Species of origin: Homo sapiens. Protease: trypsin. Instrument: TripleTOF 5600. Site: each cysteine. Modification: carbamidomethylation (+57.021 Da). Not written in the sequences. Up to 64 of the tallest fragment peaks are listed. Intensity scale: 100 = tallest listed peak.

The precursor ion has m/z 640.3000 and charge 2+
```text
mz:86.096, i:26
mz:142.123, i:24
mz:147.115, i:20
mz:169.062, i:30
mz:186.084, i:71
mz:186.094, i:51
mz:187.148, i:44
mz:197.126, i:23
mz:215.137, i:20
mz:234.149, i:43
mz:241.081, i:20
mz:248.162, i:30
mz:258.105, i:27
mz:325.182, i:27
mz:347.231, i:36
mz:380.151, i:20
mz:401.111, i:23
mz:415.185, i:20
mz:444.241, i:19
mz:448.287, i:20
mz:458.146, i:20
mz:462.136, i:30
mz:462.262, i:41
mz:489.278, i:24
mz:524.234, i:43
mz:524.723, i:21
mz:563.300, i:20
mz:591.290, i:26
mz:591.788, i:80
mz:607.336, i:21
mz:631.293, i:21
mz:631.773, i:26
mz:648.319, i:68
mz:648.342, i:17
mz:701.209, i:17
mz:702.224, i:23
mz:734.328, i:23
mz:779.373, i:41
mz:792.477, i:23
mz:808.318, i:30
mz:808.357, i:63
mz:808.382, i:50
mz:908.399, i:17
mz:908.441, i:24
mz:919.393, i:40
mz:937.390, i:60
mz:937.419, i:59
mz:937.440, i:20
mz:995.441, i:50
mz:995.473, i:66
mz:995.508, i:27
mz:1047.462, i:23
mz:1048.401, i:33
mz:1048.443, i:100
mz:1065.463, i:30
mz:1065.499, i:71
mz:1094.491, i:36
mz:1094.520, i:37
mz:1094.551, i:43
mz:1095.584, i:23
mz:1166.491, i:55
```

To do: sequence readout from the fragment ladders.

The neutral mass of the precursor (m/z 640.3000, 2+) is 1278.585 Da.

y series, read from the C-terminus, starting from water plus a proton (19.018):
y1 147.115: +128.097 = K
y2 234.149: +87.034 = S
y3 347.231: +113.082 = L/I
y4 462.262: +115.031 = D
y5 591.290: +129.028 = E
y6 648.319: +57.029 = G
y7 808.357: +160.038 = C(+57.02)
y8 937.390: +129.033 = E
y9 1065.463: +128.073 = Q
y10 1166.491: +101.028 = T
Beyond the last y ion, up to the whole peptide (MH+): 113.10 = L/I

The matched peptide reads LTQECGEDLSK and has a calculated mass of 1278.576 Da. The ladders do not distinguish L from I.

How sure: near certain
Ion assignments:
- y9-NH3, 1048.443
- y6, 648.319
- y7, 808.357
- y8, 937.390
- y10, 1166.491
- a2, 187.148
- y2, 234.149
- y9-H2O 2+, 524.234
- y4, 462.262
- y8-H2O, 919.393
- y3, 347.231
- y9, 1065.463
- b3-H2O, 325.182
- immonium L/I, 86.096
- y5, 591.290
- parent-NH3 2+, 631.773
- b2-H2O, 197.126
- y9-H2O, 1047.462
- y9-NH3 2+, 524.723
- parent-H2O 2+, 631.293
- GEDL internal, 415.185
- b2, 215.137
- y1, 147.115
- y4-H2O, 444.241